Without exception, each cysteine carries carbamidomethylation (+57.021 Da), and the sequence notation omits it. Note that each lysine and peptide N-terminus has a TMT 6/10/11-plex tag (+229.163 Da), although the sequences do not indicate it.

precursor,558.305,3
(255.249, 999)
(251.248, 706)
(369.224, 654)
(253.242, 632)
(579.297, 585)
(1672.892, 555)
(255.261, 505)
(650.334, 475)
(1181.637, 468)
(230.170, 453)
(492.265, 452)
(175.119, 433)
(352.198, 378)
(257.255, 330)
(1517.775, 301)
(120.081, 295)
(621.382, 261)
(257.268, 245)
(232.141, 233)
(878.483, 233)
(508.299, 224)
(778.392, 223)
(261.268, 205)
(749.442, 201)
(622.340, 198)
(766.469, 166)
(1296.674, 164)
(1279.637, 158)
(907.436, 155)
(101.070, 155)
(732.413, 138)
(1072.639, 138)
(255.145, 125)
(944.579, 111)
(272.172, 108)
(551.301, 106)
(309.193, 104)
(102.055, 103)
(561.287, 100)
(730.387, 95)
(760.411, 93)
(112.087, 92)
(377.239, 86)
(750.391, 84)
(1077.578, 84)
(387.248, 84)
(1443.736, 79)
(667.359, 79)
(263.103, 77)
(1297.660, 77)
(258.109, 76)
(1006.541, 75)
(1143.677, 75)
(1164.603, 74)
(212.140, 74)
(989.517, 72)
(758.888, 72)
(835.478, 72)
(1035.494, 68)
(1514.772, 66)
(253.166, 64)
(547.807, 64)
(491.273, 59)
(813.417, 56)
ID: FDSAQEQLRPPR
How sure: confident
Monoisotopic mass: 1671.8896 Da | Explained intensity: 58% | Bond coverage: 10 of 11 | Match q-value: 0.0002 | Protein: Beta-ureidopropionase (A0A3Q2FY25) | Location: 59-70 | Taxon: Cyprinodon variegatus | Observed mass: 1671.893 Da | Order not fixed by the main ion series: L8-R9
Fragment annotation:
y1+ 175.119
y2+ 272.172
y3+ 369.224
y6+ 766.469
y9++ 547.807
y10+ 1181.637
y11+ 1296.674
b1+ 377.239
b2+ 492.265
b3+ 579.297
b4+ 650.334
b5+ 778.392
b6+ 907.436
b7+ 1035.494
y2-NH3+ 255.145
y3-NH3+ 352.198
y4-NH3+ 508.299
y5-NH3+ 621.382
y6-NH3+ 749.442
y7-NH3+ 878.483
y8-NH3+ 1006.541
y9-NH3+ 1077.578
y10-NH3+ 1164.603
y11-NH3+ 1279.637
b3-H2O+ 561.287
a3+ 551.301
a4+ 622.340
precursor+ 1672.892
int(QE) 258.109
immonium Q 101.070
immonium E 102.055
immonium R-NH3 112.087
immonium F 120.081
whole tag 230.170

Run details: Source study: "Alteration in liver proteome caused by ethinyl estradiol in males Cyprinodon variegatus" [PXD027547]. The specimen is from Cyprinodon variegatus. Sample details: run type: fraction series; material: liver; sex: male; TMT mix: 5 ethinyl estradiol 100 ng/L pools and 5 solvent control (DMSO) pools; time: 7 days exposure. Proteins were proteolysed with trypsin. MS/MS acquired on LTQ Orbitrap Elite.